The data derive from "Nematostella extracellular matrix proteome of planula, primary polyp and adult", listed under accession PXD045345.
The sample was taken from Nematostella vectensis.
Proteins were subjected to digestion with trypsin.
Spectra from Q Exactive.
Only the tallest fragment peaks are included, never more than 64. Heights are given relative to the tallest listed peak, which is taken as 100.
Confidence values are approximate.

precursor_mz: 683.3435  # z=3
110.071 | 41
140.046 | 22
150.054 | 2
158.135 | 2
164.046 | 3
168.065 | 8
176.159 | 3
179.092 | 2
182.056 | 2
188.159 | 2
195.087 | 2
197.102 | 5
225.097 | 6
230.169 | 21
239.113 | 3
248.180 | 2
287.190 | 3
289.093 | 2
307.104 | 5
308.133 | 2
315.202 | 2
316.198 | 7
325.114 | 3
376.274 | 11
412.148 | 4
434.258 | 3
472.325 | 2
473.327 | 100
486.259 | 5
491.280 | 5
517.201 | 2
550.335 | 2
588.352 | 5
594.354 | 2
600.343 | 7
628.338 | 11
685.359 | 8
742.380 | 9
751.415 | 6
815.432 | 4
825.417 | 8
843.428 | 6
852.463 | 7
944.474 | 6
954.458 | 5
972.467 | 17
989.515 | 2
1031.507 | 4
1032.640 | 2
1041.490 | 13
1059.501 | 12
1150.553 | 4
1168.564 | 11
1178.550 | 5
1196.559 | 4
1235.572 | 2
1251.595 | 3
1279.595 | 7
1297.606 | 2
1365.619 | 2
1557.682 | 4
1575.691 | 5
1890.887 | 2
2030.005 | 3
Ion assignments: 110.071 immonium H, 195.087 int(GH), 197.102 int(SH-CO), 225.097 int(SH), 230.169 tag ion, 239.113 int(HT), 287.190 b1, 376.274 y1, 434.258 b2, 473.327 y2, 486.259 y6-H2O^2, 491.280 b3, 517.201 int(HTYD), 588.352 y3, 600.343 a4, 628.338 b4, 685.359 b5, 742.380 b6, 751.415 y4, 815.432 a7, 825.417 b7-H2O, 843.428 b7, 852.463 y5, 944.474 a8, 954.458 b8-H2O, 972.467 b8, 989.515 y6, 1031.507 a9, 1041.490 b9-H2O, 1059.501 b9, 1168.564 a10, 1178.550 b10-H2O, 1196.559 b10, 1279.595 b11-H2O, 1297.606 b11, 1557.682 b13-H2O, 1575.691 b13
Possible sequences: {"[TMT6plex]-GFGHGGTESHTYDPK[TMT6plex]": "99%"}
PTMs: a TMT 6/10/11-plex tag on the N-terminus and a TMT 6/10/11-plex tag on K15
Elemental formula: C85[13C]8H136N22[15N]2O28
Precursor error: -3.8 ppm
Intensity explained: 80%
Bond coverage: 14 of 14
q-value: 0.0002
Order not shown by the fragments: none